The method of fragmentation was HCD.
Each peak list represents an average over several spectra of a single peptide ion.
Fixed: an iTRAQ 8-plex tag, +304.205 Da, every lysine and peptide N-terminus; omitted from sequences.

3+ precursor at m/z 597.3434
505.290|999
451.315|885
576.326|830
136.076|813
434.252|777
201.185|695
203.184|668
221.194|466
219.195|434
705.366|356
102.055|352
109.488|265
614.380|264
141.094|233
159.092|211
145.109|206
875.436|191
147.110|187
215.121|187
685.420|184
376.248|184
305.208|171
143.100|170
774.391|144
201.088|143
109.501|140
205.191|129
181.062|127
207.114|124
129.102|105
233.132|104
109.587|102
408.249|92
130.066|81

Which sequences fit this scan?
EAAESTLVAYK [99%]

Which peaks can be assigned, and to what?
{"b2": 505.290, "y1": 451.315, "b3": 576.326, "imm(Y)": 136.076, "b1": 434.252, "b4": 705.366, "imm(E)": 102.055, "y2": 614.380, "b6-18": 875.436, "y3": 685.420, "whole tag": 305.208, "b5-18": 774.391, "internal AE": 201.088}

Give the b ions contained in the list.
b1, b2, b3 and b4.

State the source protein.
14-3-3-like protein GF14 nu (GRF7, Q96300), residues 146 to 156; it is shared, with other genes numbering 2.

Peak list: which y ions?
y1, y2 and y3.

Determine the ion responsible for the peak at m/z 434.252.
The peak at m/z 434.252 belongs to b1, i.e. the first residue (E), charge 1+.